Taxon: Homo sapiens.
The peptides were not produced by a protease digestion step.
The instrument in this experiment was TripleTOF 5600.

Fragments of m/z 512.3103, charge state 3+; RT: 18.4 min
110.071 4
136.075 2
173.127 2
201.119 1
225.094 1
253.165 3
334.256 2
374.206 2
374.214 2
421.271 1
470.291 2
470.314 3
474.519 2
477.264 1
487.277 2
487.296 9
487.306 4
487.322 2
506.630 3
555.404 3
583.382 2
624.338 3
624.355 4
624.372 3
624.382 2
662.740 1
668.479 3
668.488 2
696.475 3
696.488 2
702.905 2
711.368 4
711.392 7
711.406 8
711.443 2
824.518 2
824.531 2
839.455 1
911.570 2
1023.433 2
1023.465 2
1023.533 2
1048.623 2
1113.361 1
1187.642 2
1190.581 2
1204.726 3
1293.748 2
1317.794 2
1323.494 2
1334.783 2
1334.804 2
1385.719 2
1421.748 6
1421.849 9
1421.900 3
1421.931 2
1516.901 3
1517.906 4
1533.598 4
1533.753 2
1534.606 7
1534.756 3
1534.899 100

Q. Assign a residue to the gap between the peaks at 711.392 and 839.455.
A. That is a gap of 128.063, so it matches glutamine (Q) (residue mass 128.059).

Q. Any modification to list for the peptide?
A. The answer is no.

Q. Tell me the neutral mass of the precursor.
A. In daltons, 1533.909, from (m/z − 1.00728) × 3.

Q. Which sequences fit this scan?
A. LSLRLLQSHLRAQ
Confidence in the match: 99%

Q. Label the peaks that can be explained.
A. immonium H at 110.071, a2 at 173.127, y3 at 374.214, b4 at 470.314, y4 at 487.296, parent-NH3³⁺ at 506.630, b5 at 583.382, y5 at 624.355, a6 at 668.479, b6 at 696.475, y12-NH3²⁺ at 702.905, y6 at 711.392, b7 at 824.531, y7 at 839.455, b8 at 911.570, b9 at 1048.623, b11 at 1317.794, y11 at 1334.804, y12 at 1421.849

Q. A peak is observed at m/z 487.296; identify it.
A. Assignment for m/z 487.296: y4, i.e. the last 4 residues (LRAQ), charge 1+.

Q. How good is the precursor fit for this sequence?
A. The mass error is -0.8 ppm, as the calculated m/z is 512.3107.

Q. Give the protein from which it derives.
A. Zinc transporter ZIP1 (SLC39A1, Q9NY26), residues 225 to 237.

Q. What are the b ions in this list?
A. b4, b5, b6, b7, b8, b9 and b11.